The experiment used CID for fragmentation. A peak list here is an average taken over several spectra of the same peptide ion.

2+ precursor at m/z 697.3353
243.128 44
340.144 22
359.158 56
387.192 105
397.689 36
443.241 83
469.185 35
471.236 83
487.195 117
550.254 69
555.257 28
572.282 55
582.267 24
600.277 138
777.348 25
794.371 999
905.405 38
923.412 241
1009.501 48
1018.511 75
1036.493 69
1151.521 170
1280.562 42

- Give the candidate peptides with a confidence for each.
  IEDLEPFYPDR 99%

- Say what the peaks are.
  387.192 y(3); 550.254 y(4); 794.371 y(6); 397.689 y(6) 2+; 923.412 y(7); 1036.493 y(8); 1151.521 y(9); 1280.562 y(10); 243.128 b(2); 471.236 b(4); 600.277 b(5); 777.348 y(6)-NH3; 905.405 y(7)-H2O; 340.144 b(3)-H2O; 582.267 b(5)-H2O; 443.241 a(4); 572.282 a(5); 487.195 int EDLE

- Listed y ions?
  y3, y4, y6, y7, y8, y9 and y10.